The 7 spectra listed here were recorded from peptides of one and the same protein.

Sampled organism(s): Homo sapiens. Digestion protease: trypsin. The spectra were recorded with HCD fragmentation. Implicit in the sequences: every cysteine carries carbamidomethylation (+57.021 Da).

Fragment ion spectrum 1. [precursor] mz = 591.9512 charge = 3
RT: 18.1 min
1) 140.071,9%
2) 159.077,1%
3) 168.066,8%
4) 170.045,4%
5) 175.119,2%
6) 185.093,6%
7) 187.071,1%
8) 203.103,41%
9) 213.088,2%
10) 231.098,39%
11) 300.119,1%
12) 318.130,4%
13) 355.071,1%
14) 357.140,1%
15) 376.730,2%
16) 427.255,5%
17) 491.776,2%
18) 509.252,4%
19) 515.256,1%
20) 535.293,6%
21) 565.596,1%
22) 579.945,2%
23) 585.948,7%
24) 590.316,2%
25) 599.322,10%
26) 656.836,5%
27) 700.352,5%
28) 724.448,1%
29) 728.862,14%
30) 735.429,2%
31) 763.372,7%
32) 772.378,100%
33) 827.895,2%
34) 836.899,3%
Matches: {"TESGSDQSETPGAPVRR": "almost certain, 99%"}
What each peak is: 175.119 -> y1+ +R | 376.730 -> y7++ | 427.255 -> y8++ +T | 491.776 -> y9++ +E | 535.293 -> y10++ +S | 599.322 -> y11++ +Q | 656.836 -> y12++ +D | 700.352 -> y13++ +S | 728.862 -> y14++ +G | 772.378 -> y15++ +S | 515.256 -> y15+++ | 836.899 -> y16++ +E | 231.098 -> b2+ +TE | 318.130 -> b3+ +S | 735.429 -> y7-NH3+ | 590.316 -> y11-H2O++ | 763.372 -> y15-H2O++ | 827.895 -> y16-H2O++ | 213.088 -> b2-H2O+ | 300.119 -> b3-H2O+ | 357.140 -> b4-H2O+ | 203.103 -> a2+ | 585.948 -> p-H2O+++

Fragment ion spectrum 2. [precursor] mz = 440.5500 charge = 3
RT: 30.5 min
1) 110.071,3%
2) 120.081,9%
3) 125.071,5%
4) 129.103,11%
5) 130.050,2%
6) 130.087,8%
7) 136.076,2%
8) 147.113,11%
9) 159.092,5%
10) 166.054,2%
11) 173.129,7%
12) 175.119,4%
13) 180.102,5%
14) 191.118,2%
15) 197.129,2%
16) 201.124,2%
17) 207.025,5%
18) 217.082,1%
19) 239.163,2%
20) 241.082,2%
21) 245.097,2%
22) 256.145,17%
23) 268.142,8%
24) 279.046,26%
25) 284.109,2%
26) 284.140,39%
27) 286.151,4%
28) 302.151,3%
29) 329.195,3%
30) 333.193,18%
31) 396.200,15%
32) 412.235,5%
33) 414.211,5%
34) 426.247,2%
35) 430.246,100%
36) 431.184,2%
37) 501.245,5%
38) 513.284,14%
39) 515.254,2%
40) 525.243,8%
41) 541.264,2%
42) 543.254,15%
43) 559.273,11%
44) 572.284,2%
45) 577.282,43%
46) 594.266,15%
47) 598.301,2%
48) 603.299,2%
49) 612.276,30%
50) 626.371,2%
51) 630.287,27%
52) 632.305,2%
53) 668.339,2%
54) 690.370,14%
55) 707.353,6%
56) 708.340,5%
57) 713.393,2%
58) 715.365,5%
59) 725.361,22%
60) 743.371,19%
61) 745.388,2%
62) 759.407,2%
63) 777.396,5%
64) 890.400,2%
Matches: {"ERQESLM[Oxidation]PWK": "highly likely, 90%"}
What each peak is: 147.113 -> y1+ +K | 333.193 -> y2+ +W | 430.246 -> y3+ +P | 577.282 -> y4+ +M[Oxidation] | 690.370 -> y5+ +L | 777.396 -> y6+ +S | 286.151 -> b2+ +ER | 414.211 -> b3+ +Q | 543.254 -> b4+ +E | 630.287 -> b5+ +S | 743.371 -> b6+ +L | 890.400 -> b7+ +M[Oxidation] | 129.103 -> y1-H2O+ | 130.087 -> y1-NH3+ | 412.235 -> y3-H2O+ | 513.284 -> y4-CH4SO+ | 559.273 -> y4-H2O+ | 626.371 -> y5-CH4SO+ | 268.142 -> b2-H2O+ | 396.200 -> b3-H2O+ | 525.243 -> b4-H2O+ | 612.276 -> b5-H2O+ | 725.361 -> b6-H2O+ | 173.129 -> internal-SL-CO | 201.124 -> internal-SL | 217.082 -> internal-ES | 245.097 -> internal-M[Oxidation]P | 256.145 -> internal-PW-CO | 284.140 -> internal-PW | 501.245 -> internal-RQES | 159.092 -> Imm-W

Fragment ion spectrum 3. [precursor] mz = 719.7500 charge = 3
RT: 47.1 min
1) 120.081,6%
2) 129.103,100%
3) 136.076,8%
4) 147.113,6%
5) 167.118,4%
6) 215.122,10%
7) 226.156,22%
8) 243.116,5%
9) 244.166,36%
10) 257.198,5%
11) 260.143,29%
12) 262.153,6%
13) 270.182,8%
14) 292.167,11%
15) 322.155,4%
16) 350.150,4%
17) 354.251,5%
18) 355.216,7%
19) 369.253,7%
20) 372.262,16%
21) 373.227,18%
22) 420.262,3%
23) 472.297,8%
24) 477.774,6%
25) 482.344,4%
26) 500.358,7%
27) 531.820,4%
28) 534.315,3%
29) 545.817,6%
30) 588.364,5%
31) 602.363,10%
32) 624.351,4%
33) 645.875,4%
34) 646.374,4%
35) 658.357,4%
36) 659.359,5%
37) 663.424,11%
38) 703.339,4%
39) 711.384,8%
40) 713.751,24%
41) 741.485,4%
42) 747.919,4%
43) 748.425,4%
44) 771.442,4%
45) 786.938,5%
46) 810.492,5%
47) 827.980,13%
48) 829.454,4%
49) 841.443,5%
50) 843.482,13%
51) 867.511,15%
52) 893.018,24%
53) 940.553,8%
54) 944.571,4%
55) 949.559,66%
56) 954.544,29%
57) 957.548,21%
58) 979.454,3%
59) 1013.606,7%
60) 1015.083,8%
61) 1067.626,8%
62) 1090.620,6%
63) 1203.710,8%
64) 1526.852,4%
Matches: {"MKLVLRWYLSGFYKKPK": "almost certain, 99%"}
What each peak is: 147.113 -> y1+ +K | 244.166 -> y2+ +P | 372.262 -> y3+ +K | 500.358 -> y4+ +K | 663.424 -> y5+ +Y | 810.492 -> y6+ +F | 867.511 -> y7+ +G | 954.544 -> y8+ +S | 477.774 -> y8++ | 1067.626 -> y9+ +L | 534.315 -> y9++ | 786.938 -> y12++ +RWY | 843.482 -> y13++ +L | 893.018 -> y14++ +V | 949.559 -> y15++ +L | 1013.606 -> y16++ +K | 260.143 -> b2+ +MK | 373.227 -> b3+ +L | 472.297 -> b4+ +V | 741.485 -> b6+ +LR | 1090.620 -> b8+ +WY | 545.817 -> b8++ | 1203.710 -> b9+ +L | 602.363 -> b9++ | 645.875 -> b10++ +S | 747.919 -> b12++ +GF | 829.454 -> b13++ +Y | 957.548 -> b15++ +KK | 129.103 -> y1-H2O+ | 226.156 -> y2-H2O+ | 354.251 -> y3-H2O+ | 482.344 -> y4-H2O+ | 940.553 -> y15-H2O++ | 243.116 -> b2-NH3+ | 355.216 -> b3-H2O+ | 713.751 -> p-H2O+++ | 257.198 -> internal-KK | 292.167 -> internal-YK | 322.155 -> internal-WY-CO | 350.150 -> internal-WY | 420.262 -> internal-YKK | 120.081 -> Imm-F | 136.076 -> Imm-Y | 646.374 -> b10++ isotope | 748.425 -> b12++ isotope

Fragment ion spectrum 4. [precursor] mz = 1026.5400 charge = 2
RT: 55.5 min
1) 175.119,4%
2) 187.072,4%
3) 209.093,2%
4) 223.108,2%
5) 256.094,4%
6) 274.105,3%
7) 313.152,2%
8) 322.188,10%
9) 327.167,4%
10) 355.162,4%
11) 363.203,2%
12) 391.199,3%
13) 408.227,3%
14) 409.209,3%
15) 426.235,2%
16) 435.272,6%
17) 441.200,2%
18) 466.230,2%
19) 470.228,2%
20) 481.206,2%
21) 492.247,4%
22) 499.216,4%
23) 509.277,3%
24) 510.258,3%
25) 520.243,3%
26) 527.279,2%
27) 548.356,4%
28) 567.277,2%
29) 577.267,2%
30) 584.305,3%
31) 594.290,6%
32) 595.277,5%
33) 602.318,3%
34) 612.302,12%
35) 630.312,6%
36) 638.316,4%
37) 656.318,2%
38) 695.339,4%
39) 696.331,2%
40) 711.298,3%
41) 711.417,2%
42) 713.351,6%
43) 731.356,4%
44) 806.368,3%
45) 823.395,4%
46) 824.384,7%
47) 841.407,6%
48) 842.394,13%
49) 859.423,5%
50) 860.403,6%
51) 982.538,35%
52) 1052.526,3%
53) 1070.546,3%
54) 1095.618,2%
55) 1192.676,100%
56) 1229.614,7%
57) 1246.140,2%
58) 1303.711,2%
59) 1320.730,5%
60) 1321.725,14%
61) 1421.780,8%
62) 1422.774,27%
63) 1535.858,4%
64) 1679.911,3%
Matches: {"GESVGSITQ[Deamidated]PLPSSYLIFR": "almost certain, 99%"}
What each peak is: 175.119 -> y1+ +R | 322.188 -> y2+ +F | 435.272 -> y3+ +I | 548.356 -> y4+ +L | 711.417 -> y5+ +Y | 982.538 -> y8+ +PSS | 1095.618 -> y9+ +L | 1192.676 -> y10+ +P | 1321.725 -> y11+ +Q[Deamidated] | 1422.774 -> y12+ +T | 1535.858 -> y13+ +I | 1679.911 -> y15+ +GS | 187.072 -> b2+ +GE | 274.105 -> b3+ +S | 630.312 -> b7+ | 731.356 -> b8+ +T | 860.403 -> b9+ +Q[Deamidated] | 1070.546 -> b11+ +PL | 1303.711 -> y11-H2O+ | 256.094 -> b3-H2O+ | 355.162 -> b4-H2O+ | 499.216 -> b6-H2O+ | 612.302 -> b7-H2O+ | 713.351 -> b8-H2O+ | 842.394 -> b9-H2O+ | 1052.526 -> b11-H2O+ | 602.318 -> a7+

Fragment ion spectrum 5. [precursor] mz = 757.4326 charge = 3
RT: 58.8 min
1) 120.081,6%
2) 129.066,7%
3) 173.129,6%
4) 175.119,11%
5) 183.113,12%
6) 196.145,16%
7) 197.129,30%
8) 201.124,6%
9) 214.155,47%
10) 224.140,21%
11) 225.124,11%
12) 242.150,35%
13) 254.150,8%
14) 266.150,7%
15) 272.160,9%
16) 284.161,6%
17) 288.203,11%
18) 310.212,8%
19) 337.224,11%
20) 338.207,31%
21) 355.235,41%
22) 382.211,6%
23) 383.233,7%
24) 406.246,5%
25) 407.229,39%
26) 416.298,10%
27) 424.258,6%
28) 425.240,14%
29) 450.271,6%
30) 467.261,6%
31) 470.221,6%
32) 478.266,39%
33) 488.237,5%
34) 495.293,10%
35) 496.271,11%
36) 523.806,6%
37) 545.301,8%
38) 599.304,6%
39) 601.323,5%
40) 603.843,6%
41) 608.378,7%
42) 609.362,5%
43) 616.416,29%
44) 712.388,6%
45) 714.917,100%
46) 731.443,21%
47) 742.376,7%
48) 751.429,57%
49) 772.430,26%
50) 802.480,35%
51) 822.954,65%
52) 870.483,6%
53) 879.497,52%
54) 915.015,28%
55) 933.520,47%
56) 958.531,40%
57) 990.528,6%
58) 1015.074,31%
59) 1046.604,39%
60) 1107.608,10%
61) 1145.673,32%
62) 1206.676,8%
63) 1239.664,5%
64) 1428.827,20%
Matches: {"QLLSALTDPSVVIMADSLKIR": "almost certain, 99%"}
What each peak is: 175.119 -> y1+ +R | 288.203 -> y2+ +I | 416.298 -> y3+ +K | 616.416 -> y5+ +SL | 731.443 -> y6+ +D | 802.480 -> y7+ +A | 933.520 -> y8+ +M | 467.261 -> y8++ | 1046.604 -> y9+ +I | 523.806 -> y9++ | 1145.673 -> y10+ +V | 1428.827 -> y13+ +PSV | 714.917 -> y13++ | 772.430 -> y14++ +D | 822.954 -> y15++ +T | 879.497 -> y16++ +L | 915.015 -> y17++ +A | 958.531 -> y18++ +S | 1015.074 -> y19++ +L | 242.150 -> b2+ +QL | 355.235 -> b3+ +L | 870.483 -> y16-H2O++ | 224.140 -> b2-H2O+ | 225.124 -> b2-NH3+ | 337.224 -> b3-H2O+ | 338.207 -> b3-NH3+ | 424.258 -> b4-H2O+ | 425.240 -> b4-NH3+ | 495.293 -> b5-H2O+ | 608.378 -> b6-H2O+ | 609.362 -> b6-NH3+ | 1107.608 -> b11-H2O+ | 1206.676 -> b12-H2O+ | 214.155 -> a2+ | 751.429 -> p-H2O+++ | 173.129 -> internal-LS-CO | 183.113 -> internal-LS-H2O | 201.124 -> internal-LS | 254.150 -> internal-LSA-H2O | 266.150 -> internal-PSV-H2O | 272.160 -> internal-LSA | 284.161 -> internal-PSV | 383.233 -> internal-PSVV

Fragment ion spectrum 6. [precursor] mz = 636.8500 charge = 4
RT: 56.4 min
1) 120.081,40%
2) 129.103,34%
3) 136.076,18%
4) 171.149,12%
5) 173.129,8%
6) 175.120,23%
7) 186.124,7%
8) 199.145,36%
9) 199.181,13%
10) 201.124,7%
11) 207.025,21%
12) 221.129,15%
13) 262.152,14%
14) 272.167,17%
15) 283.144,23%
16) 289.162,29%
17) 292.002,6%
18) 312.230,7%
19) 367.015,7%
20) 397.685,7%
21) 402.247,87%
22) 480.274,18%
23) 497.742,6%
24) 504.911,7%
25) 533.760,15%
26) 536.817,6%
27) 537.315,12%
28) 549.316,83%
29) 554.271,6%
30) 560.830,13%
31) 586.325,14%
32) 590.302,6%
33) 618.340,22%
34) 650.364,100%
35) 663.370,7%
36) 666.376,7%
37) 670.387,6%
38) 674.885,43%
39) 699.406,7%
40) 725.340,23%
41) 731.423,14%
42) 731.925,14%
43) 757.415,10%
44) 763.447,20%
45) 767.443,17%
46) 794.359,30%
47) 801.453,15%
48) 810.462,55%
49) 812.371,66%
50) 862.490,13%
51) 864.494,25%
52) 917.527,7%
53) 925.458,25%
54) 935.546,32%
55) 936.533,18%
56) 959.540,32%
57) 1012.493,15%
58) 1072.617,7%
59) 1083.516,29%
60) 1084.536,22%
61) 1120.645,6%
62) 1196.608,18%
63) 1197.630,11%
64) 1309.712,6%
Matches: {"SRFYGNSLSALLDGKATLTFLNR": "highly likely, 90%"}
What each peak is: 175.120 -> y1+ +R | 289.162 -> y2+ +N | 402.247 -> y3+ +L | 549.316 -> y4+ +F | 650.364 -> y5+ +T | 763.447 -> y6+ +L | 864.494 -> y7+ +T | 935.546 -> y8+ +A | 1120.645 -> y10+ +GK | 560.830 -> y10++ | 618.340 -> y11++ +D | 674.885 -> y12++ +L | 731.423 -> y13++ +L | 810.462 -> y15++ +SA | 554.271 -> b4+ | 725.340 -> b6+ +GN | 812.371 -> b7+ +S | 925.458 -> b8+ +L | 1012.493 -> b9+ +S | 1083.516 -> b10+ +A | 1196.608 -> b11+ +L | 917.527 -> y8-H2O+ | 666.376 -> y12-NH3++ | 801.453 -> y15-H2O++ | 794.359 -> b7-H2O+ | 397.685 -> b7-H2O++ | 497.742 -> b9-H2O++ | 533.760 -> b10-NH3++ | 590.302 -> b11-NH3++ | 173.129 -> internal-SL-CO | 186.124 -> internal-GK | 201.124 -> internal-SL | 120.081 -> Imm-F | 136.076 -> Imm-Y | 731.925 -> y13++ isotope

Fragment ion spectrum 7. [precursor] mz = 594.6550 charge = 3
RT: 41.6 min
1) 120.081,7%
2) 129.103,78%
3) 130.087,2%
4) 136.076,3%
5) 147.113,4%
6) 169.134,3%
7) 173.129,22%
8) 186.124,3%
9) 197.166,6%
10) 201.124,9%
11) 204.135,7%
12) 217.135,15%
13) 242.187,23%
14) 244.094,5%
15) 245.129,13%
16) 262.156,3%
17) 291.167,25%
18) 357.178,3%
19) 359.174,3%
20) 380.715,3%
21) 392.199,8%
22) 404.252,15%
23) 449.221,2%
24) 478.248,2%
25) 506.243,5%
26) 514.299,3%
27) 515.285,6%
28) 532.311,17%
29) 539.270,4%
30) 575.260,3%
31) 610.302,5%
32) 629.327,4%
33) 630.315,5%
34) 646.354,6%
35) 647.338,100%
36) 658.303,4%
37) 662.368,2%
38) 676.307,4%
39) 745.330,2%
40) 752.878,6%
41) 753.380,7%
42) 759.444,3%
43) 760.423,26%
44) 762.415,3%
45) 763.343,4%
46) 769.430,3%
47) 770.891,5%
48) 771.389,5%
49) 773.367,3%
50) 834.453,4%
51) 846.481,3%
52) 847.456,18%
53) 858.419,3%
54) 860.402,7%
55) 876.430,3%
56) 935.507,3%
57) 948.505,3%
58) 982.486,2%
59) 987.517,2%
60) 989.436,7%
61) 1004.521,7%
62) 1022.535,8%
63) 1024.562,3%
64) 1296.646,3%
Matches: {"LKPFFGGSTSIN[Deamidated]QISGK": "almost certain, 98%"}
What each peak is: 147.113 -> y1+ +K | 204.135 -> y2+ +G | 291.167 -> y3+ +S | 404.252 -> y4+ +I | 532.311 -> y5+ +Q | 647.338 -> y6+ +N[Deamidated] | 760.423 -> y7+ +I | 380.715 -> y7++ | 847.456 -> y8+ +S | 948.505 -> y9+ +T | 1296.646 -> y13+ | 770.891 -> y15++ +PF | 242.187 -> b2+ +LK | 834.453 -> b8+ | 935.507 -> b9+ +T | 1022.535 -> b10+ +S | 129.103 -> y1-H2O+ | 130.087 -> y1-NH3+ | 186.124 -> y2-H2O+ | 514.299 -> y5-H2O+ | 515.285 -> y5-NH3+ | 629.327 -> y6-H2O+ | 630.315 -> y6-NH3+ | 1004.521 -> b10-H2O+ | 173.129 -> internal-SI-CO | 201.124 -> internal-SI | 217.135 -> internal-PF-CO | 244.094 -> internal-N[Deamidated]Q | 245.129 -> internal-PF | 357.178 -> internal-IN[Deamidated]Q | 392.199 -> internal-PFF | 449.221 -> internal-PFFG | 506.243 -> internal-PFFGG | 120.081 -> Imm-F | 771.389 -> y15++ isotope

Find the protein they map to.
Oxysterol-binding protein-related protein 5 (OSBPL5, Q9H0X9).

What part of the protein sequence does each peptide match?
QLLSALTDPSVVIMADSLKIR (116-136), GESVGSITQPLPSSYLIFR (206-224), TESGSDQSETPGAPVRR (323-339), MKLVLRWYLSGFYKKPK (426-442), SRFYGNSLSALLDGKATLTFLNR (504-526), LKPFFGGSTSINQISGK (572-588), ERQESLMPWK (683-692).

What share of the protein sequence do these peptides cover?
124 of 879 residues (14%).